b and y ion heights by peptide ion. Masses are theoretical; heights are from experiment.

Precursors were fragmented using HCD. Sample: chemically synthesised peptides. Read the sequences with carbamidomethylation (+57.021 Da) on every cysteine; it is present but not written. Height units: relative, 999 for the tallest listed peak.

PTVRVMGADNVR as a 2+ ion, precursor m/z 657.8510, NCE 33
	175.119=624 y1+
	199.108=250 b2+
	388.230=999 y3+
	454.277=125 b4+
	521.261=250 b10++
	631.316=250 y6+
	762.356=250 y7+
	861.425=250 y8+
	927.472=874 b9+
	1041.515=250 b10+
	1140.583=125 b11+

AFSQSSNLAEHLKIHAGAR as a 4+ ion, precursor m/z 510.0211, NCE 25
	219.113=180 b2+
	306.145=30 b3+
	374.215=20 y4+
	477.272=20 y13+++
	501.801=40 y9++
	506.283=80 y14+++
	509.604=40 b14+++
	511.274=20 y5+
	535.294=400 y15+++
	566.323=50 y10++
	577.980=120 y16+++
	601.841=100 y11++
	606.990=999 y17+++
	656.013=50 y18+++
	658.383=40 y12++
	715.405=50 y13++
	758.921=110 y14++
	802.437=519 y15++

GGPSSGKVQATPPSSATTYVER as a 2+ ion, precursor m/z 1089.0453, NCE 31
	175.119=83 y1+
	212.103=21 b3+
	304.162=21 y2+
	386.167=21 b5+
	403.230=21 y3+
	443.188=21 b6+
	571.283=83 b7+
	670.352=229 b8+
	768.389=21 y6+
	798.410=125 b9+
	869.448=125 b10+
	896.465=62 y17++
	926.458=21 y8+
	970.495=416 b11+
	1032.024=21 y20++
	1067.548=62 b12+
	1110.543=83 y10+
	1207.595=999 y11+
	1308.643=208 y12+
	1379.680=187 y13+
	1507.739=229 y14+
	1606.807=125 y15+

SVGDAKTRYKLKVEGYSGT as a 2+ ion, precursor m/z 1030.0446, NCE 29
	430.193=55 b5+
	613.246=111 y6+
	712.315=111 y7+
	723.925=166 b13++
	788.446=500 b14++
	815.437=166 b8+
	816.957=222 b15++
	840.410=166 y8+
	850.970=333 y15++
	898.489=999 b16++
	936.994=111 y17++
	942.005=389 b17++
	953.494=111 y9+
	970.515=500 b18++
	1106.595=222 b10+
	1219.679=222 b11+
	1347.774=278 b12+
	1446.843=222 b13+
	1575.885=55 b14+

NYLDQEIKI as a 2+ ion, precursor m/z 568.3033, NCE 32
	132.102=170 y1+
	260.197=779 y2+
	278.114=450 b2+
	373.281=240 y3+
	391.198=270 b3+
	502.324=80 y4+
	506.225=50 b4+
	630.382=220 y5+
	745.409=829 y6+
	763.326=50 b6+
	858.493=999 y7+
	1021.556=60 y8+

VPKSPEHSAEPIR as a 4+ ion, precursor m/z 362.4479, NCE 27
	175.119=300 y1+
	193.132=300 y3++
	197.128=40 b2+
	288.203=230 y2+
	325.223=20 b3+
	385.256=999 y3+
	388.208=50 b7++
	405.217=220 y7++
	417.554=30 y11+++
	431.725=90 b8++
	449.905=859 y12+++
	467.243=90 b9++
	469.738=50 y8++
	514.298=140 y4+
	518.265=270 y9++
	531.764=70 b10++
	561.781=689 y10++
	580.291=20 b11++
	585.336=190 y5+
	625.828=280 y11++
	672.367=320 y6+
	809.426=60 y7+
	938.469=20 y8+
	1035.522=20 y9+